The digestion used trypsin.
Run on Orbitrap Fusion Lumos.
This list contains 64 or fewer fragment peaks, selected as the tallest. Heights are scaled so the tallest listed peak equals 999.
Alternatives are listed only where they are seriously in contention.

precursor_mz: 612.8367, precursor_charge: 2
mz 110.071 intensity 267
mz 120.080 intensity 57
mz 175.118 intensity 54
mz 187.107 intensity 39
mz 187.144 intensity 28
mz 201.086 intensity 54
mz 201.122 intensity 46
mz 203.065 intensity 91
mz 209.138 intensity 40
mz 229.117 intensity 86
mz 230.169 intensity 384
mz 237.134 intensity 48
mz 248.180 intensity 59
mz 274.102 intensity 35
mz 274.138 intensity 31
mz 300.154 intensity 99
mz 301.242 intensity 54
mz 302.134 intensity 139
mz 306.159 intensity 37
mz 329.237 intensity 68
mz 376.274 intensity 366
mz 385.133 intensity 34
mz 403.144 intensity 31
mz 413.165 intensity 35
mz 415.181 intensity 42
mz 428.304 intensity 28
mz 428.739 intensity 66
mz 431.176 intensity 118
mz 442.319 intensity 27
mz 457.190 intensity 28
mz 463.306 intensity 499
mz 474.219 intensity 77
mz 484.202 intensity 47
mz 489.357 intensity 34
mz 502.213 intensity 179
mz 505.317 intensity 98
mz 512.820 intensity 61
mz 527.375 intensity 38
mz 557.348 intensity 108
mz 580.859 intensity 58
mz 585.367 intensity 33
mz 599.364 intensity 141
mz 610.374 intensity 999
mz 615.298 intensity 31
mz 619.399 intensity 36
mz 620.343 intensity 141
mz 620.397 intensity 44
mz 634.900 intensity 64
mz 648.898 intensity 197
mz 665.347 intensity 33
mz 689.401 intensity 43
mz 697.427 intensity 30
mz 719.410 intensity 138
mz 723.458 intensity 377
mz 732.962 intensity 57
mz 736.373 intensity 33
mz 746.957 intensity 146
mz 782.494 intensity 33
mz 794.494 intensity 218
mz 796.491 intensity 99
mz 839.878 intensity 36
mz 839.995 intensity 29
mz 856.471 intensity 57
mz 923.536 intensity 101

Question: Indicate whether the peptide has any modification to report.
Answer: Yes, it is modified: a TMT 6/10/11-plex tag on K9.

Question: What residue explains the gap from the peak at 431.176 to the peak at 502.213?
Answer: The step is 71.037; alanine (A) has residue mass 71.037 and matches it.

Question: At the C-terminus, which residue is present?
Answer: Residue: lysine (K).

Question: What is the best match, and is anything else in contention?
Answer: SDVEAIFSK[TMT6plex]
Confidence: firm
Could also be: none close

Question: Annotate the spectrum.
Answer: 120.08 immonium F, 201.09 internal-EA, 201.12 internal-VE-CO, 203.07 b2, 229.12 internal-VE, 230.17 whole tag, 274.14 a3, 300.15 internal-VEA, 302.13 b3, 376.27 y1, 413.17 b4-H2O, 415.18 internal-DVEA, 431.18 b4, 463.31 y2, 474.22 a5, 484.20 b5-H2O, 502.21 b5, 610.37 y3, 615.30 b6, 723.46 y4, 794.49 y5, 923.54 y6

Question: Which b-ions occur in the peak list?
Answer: b2, b3, b4, b5 and b6.

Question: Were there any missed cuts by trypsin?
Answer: Zero missed sites.

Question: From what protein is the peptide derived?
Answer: RRM domain-containing protein (HNRNPC, A0ABI7XH28), residues 31 to 39.

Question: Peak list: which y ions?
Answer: y1, y2, y3, y4, y5 and y6.